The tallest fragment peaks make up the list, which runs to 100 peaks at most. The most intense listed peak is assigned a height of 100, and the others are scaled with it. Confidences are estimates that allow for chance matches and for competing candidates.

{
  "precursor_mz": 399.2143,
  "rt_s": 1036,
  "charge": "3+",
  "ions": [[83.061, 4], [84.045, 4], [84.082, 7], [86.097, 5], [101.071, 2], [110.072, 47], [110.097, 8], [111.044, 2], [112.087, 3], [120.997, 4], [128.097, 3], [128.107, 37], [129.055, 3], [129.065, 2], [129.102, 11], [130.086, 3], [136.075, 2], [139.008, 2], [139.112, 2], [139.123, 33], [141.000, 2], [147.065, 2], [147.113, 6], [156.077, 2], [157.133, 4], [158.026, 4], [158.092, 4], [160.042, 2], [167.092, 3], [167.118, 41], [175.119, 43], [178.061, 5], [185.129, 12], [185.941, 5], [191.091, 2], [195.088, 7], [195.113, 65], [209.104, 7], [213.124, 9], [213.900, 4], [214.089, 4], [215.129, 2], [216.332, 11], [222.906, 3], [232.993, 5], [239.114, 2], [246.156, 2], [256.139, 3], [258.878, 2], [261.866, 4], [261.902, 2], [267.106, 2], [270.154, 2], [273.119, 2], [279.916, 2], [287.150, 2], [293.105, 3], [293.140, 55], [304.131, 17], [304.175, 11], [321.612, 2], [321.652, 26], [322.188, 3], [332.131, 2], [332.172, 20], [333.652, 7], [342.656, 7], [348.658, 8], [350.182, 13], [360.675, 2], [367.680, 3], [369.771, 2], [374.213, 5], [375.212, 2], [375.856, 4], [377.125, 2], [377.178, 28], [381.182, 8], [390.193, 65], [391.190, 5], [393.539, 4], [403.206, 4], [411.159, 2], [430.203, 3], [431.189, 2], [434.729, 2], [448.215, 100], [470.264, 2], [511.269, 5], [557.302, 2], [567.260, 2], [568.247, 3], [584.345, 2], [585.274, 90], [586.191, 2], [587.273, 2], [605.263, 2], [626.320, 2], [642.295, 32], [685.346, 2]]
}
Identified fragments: none made
Best match: none found
Neutral mass: 1194.621 Da

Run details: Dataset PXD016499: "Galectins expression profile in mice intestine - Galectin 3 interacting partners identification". The sample was obtained from Mus musculus. Digestion: trypsin. Fragmentation was carried out by HCD.